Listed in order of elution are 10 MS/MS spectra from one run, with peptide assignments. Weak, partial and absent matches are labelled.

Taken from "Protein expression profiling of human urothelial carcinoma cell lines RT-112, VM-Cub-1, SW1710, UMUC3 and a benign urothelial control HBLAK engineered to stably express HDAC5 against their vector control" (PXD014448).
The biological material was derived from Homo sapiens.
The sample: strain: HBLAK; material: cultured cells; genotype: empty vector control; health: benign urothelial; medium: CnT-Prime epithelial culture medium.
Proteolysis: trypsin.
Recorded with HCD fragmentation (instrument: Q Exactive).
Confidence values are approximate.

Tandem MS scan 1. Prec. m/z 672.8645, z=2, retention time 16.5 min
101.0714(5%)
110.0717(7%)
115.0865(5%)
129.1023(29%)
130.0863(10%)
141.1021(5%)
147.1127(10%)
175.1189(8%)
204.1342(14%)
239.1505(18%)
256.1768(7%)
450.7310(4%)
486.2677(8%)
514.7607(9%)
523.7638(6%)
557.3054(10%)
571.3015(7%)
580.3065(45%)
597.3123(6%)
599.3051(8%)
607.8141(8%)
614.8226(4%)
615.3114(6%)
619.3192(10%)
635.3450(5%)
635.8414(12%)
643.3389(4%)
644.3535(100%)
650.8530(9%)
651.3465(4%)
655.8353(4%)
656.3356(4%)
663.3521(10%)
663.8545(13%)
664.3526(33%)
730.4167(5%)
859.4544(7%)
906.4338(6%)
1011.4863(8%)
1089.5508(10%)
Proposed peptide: no reliable match

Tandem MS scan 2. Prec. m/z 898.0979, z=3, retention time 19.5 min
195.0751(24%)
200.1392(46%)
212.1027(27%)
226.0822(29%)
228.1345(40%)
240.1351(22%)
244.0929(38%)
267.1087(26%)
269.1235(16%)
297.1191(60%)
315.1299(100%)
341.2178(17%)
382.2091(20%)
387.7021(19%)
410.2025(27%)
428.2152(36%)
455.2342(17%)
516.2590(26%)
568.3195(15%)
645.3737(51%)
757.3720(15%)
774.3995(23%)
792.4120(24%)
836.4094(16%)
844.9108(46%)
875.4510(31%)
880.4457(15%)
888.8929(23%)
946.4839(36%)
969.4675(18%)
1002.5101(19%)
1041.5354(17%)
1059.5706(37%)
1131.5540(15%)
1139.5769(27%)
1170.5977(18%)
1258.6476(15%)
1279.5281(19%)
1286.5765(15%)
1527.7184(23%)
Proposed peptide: unassigned

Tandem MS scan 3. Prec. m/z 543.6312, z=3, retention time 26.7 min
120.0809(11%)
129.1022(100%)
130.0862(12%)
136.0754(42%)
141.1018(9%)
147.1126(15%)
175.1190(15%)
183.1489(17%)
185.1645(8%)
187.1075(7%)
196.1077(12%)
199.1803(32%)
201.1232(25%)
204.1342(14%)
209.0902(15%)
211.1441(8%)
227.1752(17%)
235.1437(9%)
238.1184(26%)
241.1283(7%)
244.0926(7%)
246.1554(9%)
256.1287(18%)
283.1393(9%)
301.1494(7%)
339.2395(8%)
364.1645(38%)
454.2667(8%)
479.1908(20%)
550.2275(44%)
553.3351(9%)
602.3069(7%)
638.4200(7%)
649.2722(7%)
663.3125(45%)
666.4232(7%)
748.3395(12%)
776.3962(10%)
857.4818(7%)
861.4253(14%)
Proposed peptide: [Carbamidomethyl]-DKPLKDVIIADC[Carbamidomethyl]GK
Match confidence: tentative
Runners-up: DK[Carbamidomethyl]PLKDVIIADC[Carbamidomethyl]GK, speculative
Ions assigned, assuming the first: 129.1022 [y1-18], 130.0862 [y1-17], 147.1126 [y1], 187.1075 [y2-17], 204.1342 [y2], 283.1393 [b2-18], 301.1494 [b2], 339.2395 [int KPL], 364.1645 [y3], 454.2667 [int PLKD], 479.1908 [y4], 550.2275 [y5], 553.3351 [int PLKDV], 663.3125 [y6], 776.3962 [y7]

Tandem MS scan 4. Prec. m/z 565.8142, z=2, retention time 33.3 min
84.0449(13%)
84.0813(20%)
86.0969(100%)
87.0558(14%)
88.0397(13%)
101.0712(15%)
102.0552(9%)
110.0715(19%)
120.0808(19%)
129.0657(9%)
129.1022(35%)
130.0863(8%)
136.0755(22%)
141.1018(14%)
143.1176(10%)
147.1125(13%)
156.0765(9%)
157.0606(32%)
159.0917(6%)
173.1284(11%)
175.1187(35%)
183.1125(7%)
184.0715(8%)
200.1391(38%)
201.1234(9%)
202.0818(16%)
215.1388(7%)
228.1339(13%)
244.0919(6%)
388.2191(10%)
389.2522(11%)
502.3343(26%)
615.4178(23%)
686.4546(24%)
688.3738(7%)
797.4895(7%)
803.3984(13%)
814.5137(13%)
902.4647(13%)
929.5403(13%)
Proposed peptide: [Carbamidomethyl]-GSDQAIITLR
Match confidence: fair
Ions assigned: 84.0449 [imm. Q-17], 86.0969 [imm. L/I], 87.0558 [a1], 88.0397 [imm. D], 101.0712 [imm. Q], 175.1187 [y1], 184.0715 [b2-18], 202.0818 [b2], 215.1388 [int IT], 244.0919 [int DQ], 389.2522 [y3], 502.3343 [y4], 615.4178 [y5], 686.4546 [y6], 797.4895 [y7-17], 814.5137 [y7], 929.5403 [y8]

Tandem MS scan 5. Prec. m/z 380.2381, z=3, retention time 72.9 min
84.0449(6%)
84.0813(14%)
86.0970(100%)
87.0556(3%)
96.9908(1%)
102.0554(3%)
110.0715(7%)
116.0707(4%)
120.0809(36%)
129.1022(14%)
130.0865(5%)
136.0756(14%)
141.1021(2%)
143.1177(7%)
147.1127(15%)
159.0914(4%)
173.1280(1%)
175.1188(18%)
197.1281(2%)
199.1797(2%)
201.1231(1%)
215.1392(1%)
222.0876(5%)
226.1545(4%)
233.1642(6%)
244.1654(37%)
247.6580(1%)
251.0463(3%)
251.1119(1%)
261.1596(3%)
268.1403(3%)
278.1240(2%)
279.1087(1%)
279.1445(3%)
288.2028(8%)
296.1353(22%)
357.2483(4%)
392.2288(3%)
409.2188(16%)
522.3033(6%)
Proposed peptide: [Carbamidomethyl]-THILLFLPK
Match confidence: tentative
Runners-up: TH[Carbamidomethyl]ILLFLPK, speculative
Ions assigned, assuming the first: 84.0813 [imm. K-17], 86.0970 [imm. L/I], 110.0715 [imm. H], 120.0809 [imm. F], 129.1022 [y1-18], 130.0865 [y1-17], 147.1127 [y1], 226.1545 [y2-18], 233.1642 [int LF-28], 244.1654 [y2], 261.1596 [int LF], 268.1403 [a2], 278.1240 [b2-18], 296.1353 [b2], 357.2483 [y3], 409.2188 [b3], 522.3033 [b4]

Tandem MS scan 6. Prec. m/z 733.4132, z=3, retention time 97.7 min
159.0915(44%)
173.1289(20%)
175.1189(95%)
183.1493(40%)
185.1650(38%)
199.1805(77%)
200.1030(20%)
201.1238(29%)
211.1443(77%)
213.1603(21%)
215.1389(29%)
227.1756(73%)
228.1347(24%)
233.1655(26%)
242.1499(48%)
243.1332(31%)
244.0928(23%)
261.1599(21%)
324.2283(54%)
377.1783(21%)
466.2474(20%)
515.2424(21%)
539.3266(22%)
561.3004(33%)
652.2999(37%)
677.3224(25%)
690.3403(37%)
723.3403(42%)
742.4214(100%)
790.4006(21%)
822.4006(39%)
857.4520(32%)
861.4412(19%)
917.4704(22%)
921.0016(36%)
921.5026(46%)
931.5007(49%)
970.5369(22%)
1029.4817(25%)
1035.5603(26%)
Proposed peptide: LLLEAQAATGFLLDPVK[Carbamidomethyl]GER
Match confidence: speculative
Runners-up: LLLEAQAATGFLLDPVKGE[Carbamidomethyl]R, speculative
Ions assigned, assuming the first: 175.1189 [y1], 199.1805 [a2], 227.1756 [b2], 742.4214 [y6], 857.4520 [y7], 970.5369 [y8]

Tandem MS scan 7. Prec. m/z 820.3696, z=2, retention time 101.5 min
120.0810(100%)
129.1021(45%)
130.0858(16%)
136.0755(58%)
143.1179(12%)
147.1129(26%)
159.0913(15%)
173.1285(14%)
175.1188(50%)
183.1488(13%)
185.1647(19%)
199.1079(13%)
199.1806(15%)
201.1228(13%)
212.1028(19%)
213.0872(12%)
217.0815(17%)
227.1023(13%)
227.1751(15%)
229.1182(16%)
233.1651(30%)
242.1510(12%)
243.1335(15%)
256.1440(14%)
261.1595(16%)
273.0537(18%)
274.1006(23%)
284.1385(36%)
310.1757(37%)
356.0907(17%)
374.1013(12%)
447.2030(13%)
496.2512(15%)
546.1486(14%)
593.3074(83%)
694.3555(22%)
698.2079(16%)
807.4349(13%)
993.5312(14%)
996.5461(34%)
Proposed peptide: C[Pyro-carbamidomethyl]ETDGTSVLTPWYK
Match confidence: fair
Ions assigned: 129.1021 [y1-18], 130.0858 [y1-17], 136.0755 [imm. Y], 147.1129 [y1], 159.0913 [imm. W], 273.0537 [b2], 274.1006 [int TDG], 310.1757 [y2], 356.0907 [b3-18], 374.1013 [b3], 447.2030 [int PWY], 496.2512 [y3], 546.1486 [b5], 593.3074 [y4], 694.3555 [y5], 807.4349 [y6], 993.5312 [y8]

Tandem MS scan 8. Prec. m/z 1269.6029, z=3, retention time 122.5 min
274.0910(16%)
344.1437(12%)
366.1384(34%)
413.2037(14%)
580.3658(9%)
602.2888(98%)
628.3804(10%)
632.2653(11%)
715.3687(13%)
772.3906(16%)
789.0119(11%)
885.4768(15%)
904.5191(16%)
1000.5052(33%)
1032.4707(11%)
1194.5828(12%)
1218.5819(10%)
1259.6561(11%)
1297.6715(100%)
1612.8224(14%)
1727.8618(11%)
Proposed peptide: QTWESQASLIEYYSDYTENSIPTVDLGIPNTDR as its M+1 isotope
Match confidence: tentative
Runners-up: QTWESQASLIEYYSDYTEN[Deamidated]SIPTVDLGIPNTDR, speculative
Ions assigned, assuming the first: 413.2037 [int PTVD], 602.2888 [y5], 632.2653 [b5], 715.3687 [y6], 772.3906 [y7], 885.4768 [y8], 1000.5052 [y9], 1297.6715 [y12]

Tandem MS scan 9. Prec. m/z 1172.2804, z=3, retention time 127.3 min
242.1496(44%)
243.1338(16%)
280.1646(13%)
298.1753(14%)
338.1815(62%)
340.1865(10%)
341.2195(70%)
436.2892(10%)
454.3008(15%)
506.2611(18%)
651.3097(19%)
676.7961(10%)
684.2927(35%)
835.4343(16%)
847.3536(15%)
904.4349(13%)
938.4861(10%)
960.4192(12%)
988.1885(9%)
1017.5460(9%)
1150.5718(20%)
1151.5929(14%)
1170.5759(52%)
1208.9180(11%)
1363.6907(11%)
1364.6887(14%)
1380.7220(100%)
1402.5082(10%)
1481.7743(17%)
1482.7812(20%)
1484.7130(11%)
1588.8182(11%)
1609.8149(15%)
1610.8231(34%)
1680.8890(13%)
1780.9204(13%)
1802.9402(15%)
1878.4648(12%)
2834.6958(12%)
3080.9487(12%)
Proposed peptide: QLVLPPNLNDLASLDQTAGATPLPILYSGSDYR as its M+2 isotope
Match confidence: tentative
Runners-up: QLVLPPNLN[Deamidated]DLASLDQTAGATPLPILYSGSDYR as its M+1 isotope, speculative; QLVLPPN[Deamidated]LNDLASLDQTAGATPLPILYSGSDYR as its M+1 isotope, speculative
Protein match: Macrophage-stimulating protein receptor (MST1R, Q04912)
Ions assigned, assuming the first: 242.1496 [b2], 338.1815 [y2], 341.2195 [b3], 436.2892 [b4-18], 454.3008 [b4], 651.3097 [int PPNLND], 684.2927 [y6], 847.3536 [y7], 1170.5759 [y10], 1363.6907 [y12-17], 1364.6887 [y12-17 13C], 1380.7220 [y12], 1481.7743 [y13], 1482.7812 [y13 13C], 1609.8149 [y15], 1610.8231 [y15 13C]

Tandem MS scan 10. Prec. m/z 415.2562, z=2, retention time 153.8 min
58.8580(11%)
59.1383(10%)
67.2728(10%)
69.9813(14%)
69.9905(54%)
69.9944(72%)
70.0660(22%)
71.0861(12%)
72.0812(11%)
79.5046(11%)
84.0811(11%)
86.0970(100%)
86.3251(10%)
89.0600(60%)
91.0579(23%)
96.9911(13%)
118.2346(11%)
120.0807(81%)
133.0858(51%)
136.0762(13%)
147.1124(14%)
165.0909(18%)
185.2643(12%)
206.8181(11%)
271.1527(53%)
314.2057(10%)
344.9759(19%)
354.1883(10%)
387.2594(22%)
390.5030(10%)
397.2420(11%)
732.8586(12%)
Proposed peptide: no reliable match